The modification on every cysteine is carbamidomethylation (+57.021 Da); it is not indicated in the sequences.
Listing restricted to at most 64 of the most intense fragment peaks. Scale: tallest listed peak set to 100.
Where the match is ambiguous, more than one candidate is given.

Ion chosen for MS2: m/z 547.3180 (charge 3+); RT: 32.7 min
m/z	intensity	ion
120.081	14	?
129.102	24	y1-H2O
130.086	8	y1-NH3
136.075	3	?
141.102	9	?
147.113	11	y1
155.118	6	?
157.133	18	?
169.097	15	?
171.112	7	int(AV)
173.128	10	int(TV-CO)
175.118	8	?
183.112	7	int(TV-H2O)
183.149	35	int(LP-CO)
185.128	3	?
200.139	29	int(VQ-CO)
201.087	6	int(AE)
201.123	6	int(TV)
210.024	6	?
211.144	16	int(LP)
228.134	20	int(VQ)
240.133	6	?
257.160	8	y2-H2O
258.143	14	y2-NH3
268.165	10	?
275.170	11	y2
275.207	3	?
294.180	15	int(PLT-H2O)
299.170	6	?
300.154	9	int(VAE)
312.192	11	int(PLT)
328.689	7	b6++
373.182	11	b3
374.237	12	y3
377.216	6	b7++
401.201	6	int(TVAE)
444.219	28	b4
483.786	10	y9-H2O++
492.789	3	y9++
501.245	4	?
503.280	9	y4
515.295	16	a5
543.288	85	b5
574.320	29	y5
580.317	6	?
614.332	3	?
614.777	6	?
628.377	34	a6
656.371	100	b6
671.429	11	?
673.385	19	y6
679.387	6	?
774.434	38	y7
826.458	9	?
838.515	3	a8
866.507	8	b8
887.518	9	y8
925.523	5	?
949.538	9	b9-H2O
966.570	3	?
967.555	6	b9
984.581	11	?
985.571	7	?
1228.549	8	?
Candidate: RTDAVLPLTVAEVQK
Certainty: 0.99
Mods: none | Formula: C72H126N20O23 | Calculated monoisotopic mass: 1638.9305 Da | Explained intensity: 79% | Bond coverage: 12 of 14 | Taxon: Homo sapiens | Precursor neutral mass: 1638.932 Da

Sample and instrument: Sample organism: Homo sapiens. Experimental condition: material: urine; clinical group: healthy; extract: protein fraction (ultrafiltration retentate, digested); fraction: fraction 6; method: LC-MS/MS, Q Exactive. Fragment ions were generated by HCD.